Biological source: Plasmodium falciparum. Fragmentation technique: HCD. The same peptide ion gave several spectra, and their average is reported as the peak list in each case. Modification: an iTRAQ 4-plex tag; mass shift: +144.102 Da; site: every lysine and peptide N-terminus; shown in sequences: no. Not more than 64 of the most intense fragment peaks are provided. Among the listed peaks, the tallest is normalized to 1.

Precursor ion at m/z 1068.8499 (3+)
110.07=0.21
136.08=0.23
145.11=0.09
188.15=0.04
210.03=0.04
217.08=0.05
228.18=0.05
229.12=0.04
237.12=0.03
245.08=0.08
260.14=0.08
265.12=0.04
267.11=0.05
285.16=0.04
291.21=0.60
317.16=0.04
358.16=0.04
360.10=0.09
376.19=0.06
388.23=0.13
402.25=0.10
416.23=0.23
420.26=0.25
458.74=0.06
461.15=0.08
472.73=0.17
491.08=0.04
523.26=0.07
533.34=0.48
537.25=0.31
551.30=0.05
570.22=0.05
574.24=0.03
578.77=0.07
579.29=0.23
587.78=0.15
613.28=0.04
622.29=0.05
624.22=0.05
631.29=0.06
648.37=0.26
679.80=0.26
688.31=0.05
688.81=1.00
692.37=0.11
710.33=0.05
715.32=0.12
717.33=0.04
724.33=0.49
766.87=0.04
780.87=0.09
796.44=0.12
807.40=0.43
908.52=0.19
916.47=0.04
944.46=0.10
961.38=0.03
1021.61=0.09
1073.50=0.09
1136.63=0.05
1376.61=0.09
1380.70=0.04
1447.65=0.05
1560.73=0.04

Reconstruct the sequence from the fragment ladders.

In neutral form, the 3+ precursor at m/z 1068.8499 has a mass of 3203.528 Da.

The y ladder begins at 19.018 (water plus a proton) and is read from the C-terminus:
y1 291.21: +272.19 = K(+144.10)
y2 420.26: +129.05 = E
y3 533.34: +113.08 = L/I
y4 648.37: +115.03 = D
y6 908.52: +260.15 = a gap consistent with F + L/I
y7 1021.61: +113.09 = L/I
y8 1136.63: +115.02 = D
y10 1380.70: +244.07 = a gap consistent with D + E, or M(+15.99) + P
Delta (MH+ - last y): 1823.84 = a gap of unknown composition

The b ions, taken from the N-terminus, build up from a proton (1.007):
b1 260.14: +259.13 = D with the terminal +144.10
b2 317.16: +57.02 = G
b3 416.23: +99.07 = V
b4 579.29: +163.06 = Y
b5 692.37: +113.08 = L/I
b6 807.40: +115.03 = D
b7 944.46: +137.06 = H
b8 1073.50: +129.04 = E
b? 1376.61: +303.11 = a gap of unknown composition
b? 1447.65: +71.04 = A
b? 1560.73: +113.08 = L/I

b 1560.73 plus y 1380.70 differs from the neutral mass plus two protons by 264.11 = a gap consistent with T + Y

Partial sequence: DGVYLDHE[gap 303.11]AL[gap 264.11][gap 244.07]DL[gap 260.15]DLEK. Each L may be isoleucine.

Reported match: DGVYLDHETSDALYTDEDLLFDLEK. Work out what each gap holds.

The gap of 303.11 is TSD, calculated 303.107.
The gap of 264.11 is YT, calculated 264.111.
The gap of 244.07 is DE, calculated 244.070.
The gap of 260.15 is LF, calculated 260.152.
Total: 3203.528 Da calculated, 3203.528 Da from the precursor.

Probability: 99%
Identified fragments:
ion	m/z
y1	291.21
y2	420.26
y3	533.34
y4	648.37
y6	908.52
y7	1021.61
y8	1136.63
y10	1380.70
b1	260.14
b2	317.16
b3	416.23
b4	579.29
b5	692.37
b6	807.40
b7	944.46
b7^2	472.73
b8	1073.50
b8^2	537.25
b9^2	587.78
b10^2	631.29
b11	1376.61
b11^2	688.81
b12	1447.65
b12^2	724.33
b13	1560.73
b13^2	780.87
y2-H2O	402.25
b9-H2O^2	578.77
b10-H2O^2	622.29
b11-H2O^2	679.80
b12-H2O^2	715.32
a3	388.23
a4	551.30
a7	916.47
internal TD	217.08
internal LD	229.12
internal YT-CO	237.12
internal DE	245.08
internal YT	265.12
internal HE	267.11
internal EDL	358.16
internal DED	360.10
internal LFD	376.19
internal TDED	461.15
Imm-H	110.07
Imm-Y	136.08
cleaved tag	145.11